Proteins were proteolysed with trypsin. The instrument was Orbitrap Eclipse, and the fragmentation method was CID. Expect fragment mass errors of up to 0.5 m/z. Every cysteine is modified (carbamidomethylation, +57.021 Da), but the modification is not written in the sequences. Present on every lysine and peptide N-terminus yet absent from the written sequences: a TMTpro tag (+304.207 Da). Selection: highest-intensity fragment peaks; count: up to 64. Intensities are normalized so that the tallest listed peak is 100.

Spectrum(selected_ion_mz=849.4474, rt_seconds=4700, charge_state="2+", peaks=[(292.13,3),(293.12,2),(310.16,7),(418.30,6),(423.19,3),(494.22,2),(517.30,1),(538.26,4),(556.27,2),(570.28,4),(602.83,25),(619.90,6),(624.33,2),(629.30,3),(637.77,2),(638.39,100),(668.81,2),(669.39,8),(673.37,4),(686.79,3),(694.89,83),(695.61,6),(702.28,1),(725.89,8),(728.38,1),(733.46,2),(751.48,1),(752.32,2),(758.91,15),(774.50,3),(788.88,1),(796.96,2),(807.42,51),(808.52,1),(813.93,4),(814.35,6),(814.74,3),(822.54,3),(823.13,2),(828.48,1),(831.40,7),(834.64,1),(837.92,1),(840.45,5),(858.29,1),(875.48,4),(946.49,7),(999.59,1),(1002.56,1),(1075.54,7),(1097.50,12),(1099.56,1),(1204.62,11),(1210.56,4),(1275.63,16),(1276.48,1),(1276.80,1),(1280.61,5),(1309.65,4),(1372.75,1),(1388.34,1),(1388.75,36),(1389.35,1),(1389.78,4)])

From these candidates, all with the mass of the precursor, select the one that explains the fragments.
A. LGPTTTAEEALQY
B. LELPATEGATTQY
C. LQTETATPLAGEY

The answer is A.

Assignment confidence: 0.99
Peaks accounted for:
m/z 292.13: y2-H2O
m/z 310.16: y2
m/z 418.30: b1
m/z 423.19: y3
m/z 494.22: y4
m/z 673.37: b4
m/z 774.50: b5
m/z 840.45: prec-H2O(2+)
m/z 875.48: b6
m/z 946.49: b7
m/z 1075.54: b8
m/z 1204.62: b9
m/z 1275.63: b10
m/z 1276.48: b10 iso1
m/z 1280.61: y12
m/z 1388.75: b11